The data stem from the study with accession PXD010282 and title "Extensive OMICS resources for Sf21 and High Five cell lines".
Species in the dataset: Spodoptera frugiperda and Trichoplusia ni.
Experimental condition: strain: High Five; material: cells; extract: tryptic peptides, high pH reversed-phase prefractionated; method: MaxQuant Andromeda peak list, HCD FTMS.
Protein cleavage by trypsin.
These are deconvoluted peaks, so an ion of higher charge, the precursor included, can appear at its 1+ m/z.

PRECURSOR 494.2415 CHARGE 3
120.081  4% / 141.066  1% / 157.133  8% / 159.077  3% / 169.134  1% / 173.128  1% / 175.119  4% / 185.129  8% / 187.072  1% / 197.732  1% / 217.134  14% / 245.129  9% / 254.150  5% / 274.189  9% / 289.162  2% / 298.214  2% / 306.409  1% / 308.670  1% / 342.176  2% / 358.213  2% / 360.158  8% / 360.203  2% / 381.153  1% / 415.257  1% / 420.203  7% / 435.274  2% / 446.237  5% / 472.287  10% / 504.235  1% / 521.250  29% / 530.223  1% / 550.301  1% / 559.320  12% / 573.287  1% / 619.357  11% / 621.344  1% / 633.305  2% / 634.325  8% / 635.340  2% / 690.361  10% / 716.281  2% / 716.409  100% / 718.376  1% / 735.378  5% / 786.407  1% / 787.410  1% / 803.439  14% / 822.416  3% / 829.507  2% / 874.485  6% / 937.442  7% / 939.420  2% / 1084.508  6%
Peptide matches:
- ADIPFDSTLTMNR: 0.99
Modifications: none
Monoisotopic mass: 1479.7028 Da
Intensity explained: 26%
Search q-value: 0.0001
From protein: peptidylprolyl isomerase (LOC113509019, A0A7E5X637)
Residues: 133-145
Taxon: Trichoplusia ni
Assignments: 175.119: y1; 289.162: y2; 420.203: y3; 521.250: y4; 634.325: y5; 735.378: y6; 822.416: y7; 937.442: y8; 1084.508: y9; 187.072: b2; 159.077: a2; 358.213: int IPF; 360.158: int PFD; 120.081: imm(F)